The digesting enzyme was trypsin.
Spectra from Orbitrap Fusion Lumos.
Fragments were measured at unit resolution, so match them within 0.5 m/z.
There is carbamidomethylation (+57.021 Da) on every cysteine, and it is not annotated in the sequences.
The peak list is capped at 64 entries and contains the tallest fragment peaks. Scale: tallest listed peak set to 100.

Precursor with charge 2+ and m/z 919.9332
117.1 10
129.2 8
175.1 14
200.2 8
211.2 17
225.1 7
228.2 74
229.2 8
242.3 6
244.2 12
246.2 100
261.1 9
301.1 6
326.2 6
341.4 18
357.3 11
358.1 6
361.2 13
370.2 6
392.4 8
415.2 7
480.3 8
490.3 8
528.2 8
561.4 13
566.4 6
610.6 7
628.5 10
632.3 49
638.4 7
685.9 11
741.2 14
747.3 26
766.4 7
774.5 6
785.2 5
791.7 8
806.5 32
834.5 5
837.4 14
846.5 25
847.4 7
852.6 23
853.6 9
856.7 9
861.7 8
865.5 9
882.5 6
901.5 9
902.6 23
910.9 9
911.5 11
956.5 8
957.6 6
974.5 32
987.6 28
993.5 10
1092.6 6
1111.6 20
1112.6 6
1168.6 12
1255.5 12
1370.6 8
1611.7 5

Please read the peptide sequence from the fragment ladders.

Converting the precursor at m/z 919.9332 (2+) to neutral mass gives 1837.852 Da.

For the y series, read from the C-terminus and start from water plus a proton (19.018):
y1 175.1: +156.1 = R
y2 246.2: +71.1 = A
y3 361.2: +115.0 = D
y4 490.3: +129.1 = E
y5 561.4: +71.1 = A
y6 632.3: +70.9 = A
y7 747.3: +115.0 = D
y8 846.5: +99.2 = V
y9 974.5: +128.0 = K/Q
y10 1111.6: +137.1 = H
y11 1168.6: +57.0 = G
y12 1255.5: +86.9 = S
y13 1370.6: +115.1 = D
y15 1611.7: +241.1 = a gap that could be K/Q + L/I
How far from the last y ion to MH+? 227.2 = a gap that could be A + R, or K/Q + V, or L/I + N

b-ion ladder, read starting at the N-terminus, from a single proton (1.007):
b ion 341.4: +340.4 = a stretch that the mass alone does not identify
b ion 865.5: +524.1 = a stretch that the mass alone does not identify
b ion 993.5: +128.0 = K/Q
b ion 1092.6: +99.1 = V

Joining the ladders at b 341.4 and y 1611.7: 113.2 = L/I
Joining the ladders at b 341.4 and y 1370.6: 127.9 = K/Q

Putting the steps together: [227.2]L(K/Q)DSGH(K/Q)VDAAEDAR. This is not a full sequence. L = Leu or Ile.

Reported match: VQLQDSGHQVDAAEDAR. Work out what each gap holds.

The gap of 227.2 is VQ, calculated 227.127.
Calculated mass 1837.855 Da; observed 1837.852 Da.

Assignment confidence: 99%
Fragment annotation:
ion	m/z
y2	246.2
b2 or y2-H2O	228.2
y6	632.3
y15++	806.5
y9	974.5
y7	747.3
y8	846.5
y10	1111.6
b3	341.4
b2-NH3	211.2
a8	837.4
y1	175.1
y5	561.4
y3	361.2
y12	1255.5
y11	1168.6
y13++	685.9
y12++	628.5
b9	993.5
precursor-H2O++	910.9
b8	865.5
a2	200.2
y16-H2O++	861.7
y4	490.3
y9-H2O	956.5
y13	1370.6
b10	1092.6
y9-H2O isotope	957.6
b5-H2O	566.4
y10 isotope	1112.6
y15	1611.7